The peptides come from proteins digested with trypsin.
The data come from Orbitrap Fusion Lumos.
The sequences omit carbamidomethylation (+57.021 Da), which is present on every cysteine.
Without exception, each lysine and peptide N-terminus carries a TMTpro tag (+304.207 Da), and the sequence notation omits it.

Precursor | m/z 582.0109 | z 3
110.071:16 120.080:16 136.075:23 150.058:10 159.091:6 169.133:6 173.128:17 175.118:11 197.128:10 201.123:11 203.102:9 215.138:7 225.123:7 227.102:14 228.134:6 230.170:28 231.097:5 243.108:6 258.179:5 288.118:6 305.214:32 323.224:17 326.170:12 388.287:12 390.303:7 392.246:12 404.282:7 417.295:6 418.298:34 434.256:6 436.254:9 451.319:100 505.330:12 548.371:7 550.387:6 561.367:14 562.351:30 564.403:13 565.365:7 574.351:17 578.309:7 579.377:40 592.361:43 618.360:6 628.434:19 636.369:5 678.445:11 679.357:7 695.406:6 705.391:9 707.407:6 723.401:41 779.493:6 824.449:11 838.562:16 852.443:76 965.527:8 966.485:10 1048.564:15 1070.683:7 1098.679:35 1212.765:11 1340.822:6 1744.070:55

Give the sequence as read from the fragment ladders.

A precursor at m/z 582.0109 with charge 3+ means a neutral mass of 1743.011 Da.

With water plus a proton (19.018) as the starting point, the y ladder from the C-terminus reads:
y1 451.319: +432.301 = K(+304.21)
y2 579.377: +128.058 = Q
y3 678.445: +99.068 = V
y4 779.493: +101.048 = T
From the final y ion to the whole peptide (MH+): 964.53 = a stretch of undetermined residues

b-ion series, N-terminus onward, starting at 1.007 (a proton):
b1 392.246: +391.239 = S with the terminal +304.21
b2 505.330: +113.084 = L/I
b3 592.361: +87.031 = S
b4 723.401: +131.040 = M
b5 852.443: +129.042 = E
b6 965.527: +113.084 = L/I

The match is SLSMELTVQK (calculated mass 1743.010 Da). The steps do not tell L from I, so the letters chosen there are not shown by the ladders.

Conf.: 99%
Fragment annotation:
173.128 → LS-CO internal
197.128 → LT-H2O internal
201.123 → LS internal
215.138 → LT internal
228.134 → VQ internal
305.214 → tag ion
392.246 → b1
451.319 → y1
505.330 → b2
561.367 → y2-H2O
562.351 → y2-NH3
574.351 → b3-H2O
579.377 → y2
592.361 → b3
678.445 → y3
695.406 → a4
705.391 → b4-H2O
723.401 → b4
779.493 → y4
824.449 → a5
852.443 → b5
965.527 → b6
1048.564 → b7-H2O